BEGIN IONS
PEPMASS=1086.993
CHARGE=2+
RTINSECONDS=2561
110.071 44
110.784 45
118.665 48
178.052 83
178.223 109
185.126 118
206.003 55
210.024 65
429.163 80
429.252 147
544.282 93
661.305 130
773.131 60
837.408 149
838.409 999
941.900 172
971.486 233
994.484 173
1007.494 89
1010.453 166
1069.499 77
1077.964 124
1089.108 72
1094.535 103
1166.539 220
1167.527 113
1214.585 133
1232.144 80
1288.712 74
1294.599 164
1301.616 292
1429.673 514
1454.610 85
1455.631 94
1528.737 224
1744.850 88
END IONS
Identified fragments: y1 +R[+10.0083] at 185.126 | y7 at 838.409 | y9 +GV at 994.484 | y11 +GY at 1214.585 | y12 +S at 1301.616 | y14 +GA at 1429.673 | y15 +V at 1528.737
Top candidate: AENNSEVGASGYGVPGPTWDR[+10.0083] (probable, 90%)
PTMs: a heavy SILAC label on R21
Theoretical neutral mass: 2171.9747 Da
Intensity explained: 44%
Bond coverage: 7 of 20
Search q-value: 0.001
Source protein: ATP-dependent RNA helicase A (DHX9, Q08211)
Residues: 121-141
Taxon: Homo sapiens
Observed mass: 2171.971 Da

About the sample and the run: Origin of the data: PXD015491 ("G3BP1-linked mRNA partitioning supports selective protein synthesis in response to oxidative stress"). Origin (species): Homo sapiens. Recorded for this sample: strain: PC-3; material: cells; extract: streptavidin pull-down of APEX-biotinylated proteins; silac mix: light empty-vector APEX control and heavy APEX-G3BP1. Cleaved with trypsin. The mass spectrometer used was Orbitrap Fusion Lumos, with HCD as the fragmentation method.